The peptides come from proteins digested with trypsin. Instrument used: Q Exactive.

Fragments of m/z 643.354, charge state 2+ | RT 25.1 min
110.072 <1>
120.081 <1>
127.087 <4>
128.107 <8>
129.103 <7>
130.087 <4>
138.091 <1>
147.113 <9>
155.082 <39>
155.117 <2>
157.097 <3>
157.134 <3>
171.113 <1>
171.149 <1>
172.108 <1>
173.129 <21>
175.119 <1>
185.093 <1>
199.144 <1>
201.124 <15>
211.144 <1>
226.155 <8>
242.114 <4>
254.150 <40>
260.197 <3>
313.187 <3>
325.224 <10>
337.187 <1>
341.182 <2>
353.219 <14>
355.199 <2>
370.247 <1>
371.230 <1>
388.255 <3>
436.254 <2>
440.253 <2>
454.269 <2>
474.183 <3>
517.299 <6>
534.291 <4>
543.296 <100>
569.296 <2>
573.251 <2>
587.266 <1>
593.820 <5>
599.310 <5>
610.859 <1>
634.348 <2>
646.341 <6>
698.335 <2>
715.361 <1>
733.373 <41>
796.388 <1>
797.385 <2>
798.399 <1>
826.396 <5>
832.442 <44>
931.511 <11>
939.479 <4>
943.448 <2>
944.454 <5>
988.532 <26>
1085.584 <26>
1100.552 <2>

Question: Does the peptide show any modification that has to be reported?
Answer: No, nothing to report.

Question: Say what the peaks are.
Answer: {"147.11": "y1", "260.20": "y2", "388.26": "y3", "517.30": "y4", "646.34": "y5", "733.37": "y6", "832.44": "y7", "931.51": "y8", "988.53": "y9", "1085.58": "y10", "543.30": "y10 2+", "593.82": "y11 2+", "201.12": "b2", "355.20": "b4", "454.27": "b5", "129.10": "y1-H2O", "130.09": "y1-NH3", "370.25": "y3-H2O", "371.23": "y3-NH3", "715.36": "y6-H2O", "534.29": "y10-H2O 2+", "337.19": "b4-H2O", "436.25": "b5-H2O", "173.13": "a2", "634.35": "precursor-H2O 2+", "127.09": "int. PG-CO", "155.08": "int. PG", "157.10": "int. GV", "171.15": "int. VV-CO", "199.14": "int. VV", "254.15": "int. PGV", "353.22": "int. PGVV", "440.25": "int. PGVVS", "474.18": "int. SEEQ", "569.30": "int. PGVVSE"}

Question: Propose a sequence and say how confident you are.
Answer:
* VTPGVVSEEQIK - 0.99